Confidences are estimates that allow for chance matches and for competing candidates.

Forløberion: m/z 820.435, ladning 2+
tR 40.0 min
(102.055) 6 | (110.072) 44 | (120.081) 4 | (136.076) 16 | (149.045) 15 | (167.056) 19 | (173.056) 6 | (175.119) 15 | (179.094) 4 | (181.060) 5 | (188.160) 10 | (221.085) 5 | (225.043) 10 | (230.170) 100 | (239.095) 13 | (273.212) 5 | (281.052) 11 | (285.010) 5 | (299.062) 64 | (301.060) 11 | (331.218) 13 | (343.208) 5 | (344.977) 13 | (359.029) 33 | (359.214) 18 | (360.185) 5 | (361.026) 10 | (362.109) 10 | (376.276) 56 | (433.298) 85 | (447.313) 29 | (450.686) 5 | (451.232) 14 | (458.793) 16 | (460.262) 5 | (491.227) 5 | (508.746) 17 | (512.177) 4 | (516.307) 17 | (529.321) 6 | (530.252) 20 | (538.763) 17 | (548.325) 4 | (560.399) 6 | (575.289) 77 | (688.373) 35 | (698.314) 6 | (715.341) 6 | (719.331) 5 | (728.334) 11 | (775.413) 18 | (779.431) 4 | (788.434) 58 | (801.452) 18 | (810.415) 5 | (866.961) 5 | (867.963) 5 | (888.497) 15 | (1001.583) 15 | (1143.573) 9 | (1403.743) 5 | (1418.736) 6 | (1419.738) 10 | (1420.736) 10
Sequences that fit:
  [TMT6plex]-ETDLLSGM[Oxidation]DGK[TMT6plex] (99%)
PTMs: a TMT 6/10/11-plex tag on the N-terminus, oxidation on M8 and a TMT 6/10/11-plex tag on K11 | Calculated monoisotopic mass: 1638.8540 Da | Explained intensity: 48% | Cleavages seen: 9 of 10 | Neutral mass: 1638.855 Da | Order taken from the database: G7-M8
Annotated peaks:
230.170,tag ion
433.298,y2
575.289,b3
788.434,precursor-CH4SO++
376.276,y1
688.373,b4
801.452,b5
359.214,b1
775.413,y6-CH4SO
888.497,b6
1001.583,y8-CH4SO
331.218,a1
1143.573,b9-CH4SO
102.055,E immonium
460.262,b2
548.325,y3

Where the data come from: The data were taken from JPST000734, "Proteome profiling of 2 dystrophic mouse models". This sample is of Mus musculus origin. Recorded for this sample: strain: C57BL/6 background; material: tibialis anterior muscle; health: mixed: healthy and Duchenne muscular dystrophy models; multiplexed genotypes: wild type, mdx, mdx52 (3 mice each); fraction: IEF fraction 14. Digest: trypsin. Mass spectrometer Q Exactive, fragmentation HCD.